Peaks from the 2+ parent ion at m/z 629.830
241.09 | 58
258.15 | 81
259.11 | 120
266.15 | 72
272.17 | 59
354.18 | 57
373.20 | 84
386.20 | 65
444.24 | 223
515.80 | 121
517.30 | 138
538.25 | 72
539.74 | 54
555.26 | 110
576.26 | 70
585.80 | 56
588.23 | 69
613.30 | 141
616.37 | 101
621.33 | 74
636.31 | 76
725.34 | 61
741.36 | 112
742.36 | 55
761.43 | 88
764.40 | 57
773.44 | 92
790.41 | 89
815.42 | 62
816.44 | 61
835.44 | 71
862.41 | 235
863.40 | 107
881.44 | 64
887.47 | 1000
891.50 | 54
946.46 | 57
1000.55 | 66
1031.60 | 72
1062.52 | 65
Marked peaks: y4 (517.30) | y5 (616.37) | y6 (790.41) | y7 (887.47) | y7(2+) (444.24) | y8 (1000.55) | b3 (259.11) | b7 (742.36) | y2-17 (258.15) | y3-18 (386.20) | b3-18 (241.09) | b4-18 (354.18) | int(PC[Propionamide]VLE) (613.30) | int(PC[Propionamide]VLEQ) (741.36)
First choice: GNSLPC[Propionamide]VLEQK - near certain, 99%
PTMs: propionamide on C6 | Chemical formula: C53H91N15O18S | Explained intensity: 53% | Backbone bonds with an ion: 5 of 10 | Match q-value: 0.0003 | Source protein: Dematin (DMTN, Q08495) | Protein positions: 331-341 | Neutral mass: 1257.645 Da | Order taken from the database: G1-S3, L8-K11

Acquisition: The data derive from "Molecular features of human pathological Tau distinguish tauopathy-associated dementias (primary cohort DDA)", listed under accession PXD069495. Sample organism: Homo sapiens. Experimental condition: material: cerebral cortex; clinical group: chronic traumatic encephalopathy; extract: sarkosyl-insoluble fraction. Digestion of the proteins employed trypsin. The mass spectrometer was timsTOF Pro.